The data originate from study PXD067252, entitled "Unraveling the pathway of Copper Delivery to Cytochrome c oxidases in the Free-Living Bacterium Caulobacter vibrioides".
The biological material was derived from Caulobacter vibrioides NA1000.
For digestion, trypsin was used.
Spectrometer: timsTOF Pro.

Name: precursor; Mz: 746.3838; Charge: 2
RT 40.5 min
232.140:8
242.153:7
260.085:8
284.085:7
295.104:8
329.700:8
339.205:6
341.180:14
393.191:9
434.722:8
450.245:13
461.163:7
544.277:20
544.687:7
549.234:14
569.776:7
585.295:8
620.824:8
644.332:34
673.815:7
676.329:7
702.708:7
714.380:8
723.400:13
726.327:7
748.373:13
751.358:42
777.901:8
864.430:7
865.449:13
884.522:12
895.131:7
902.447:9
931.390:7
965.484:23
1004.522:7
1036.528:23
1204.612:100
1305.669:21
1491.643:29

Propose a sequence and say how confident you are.
* VSTPAATIWDAGFR (99%)

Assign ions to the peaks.
int TPAA	341.180
y4	450.245
y12-H2O++	644.332
b8-H2O	723.400
y6	751.358
y7	864.430
y8	965.484
y9	1036.528
y11	1204.612
y12	1305.669

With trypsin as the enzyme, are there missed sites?
No missed sites.

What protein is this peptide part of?
TonB-dependent receptor (CCNA_00700, A0A0H3C632), residues 579 to 592.

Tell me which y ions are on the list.
y4, y6, y7, y8, y9, y11 and y12.

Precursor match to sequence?
The theoretical m/z is 746.3832, which gives an error of +0.9 ppm.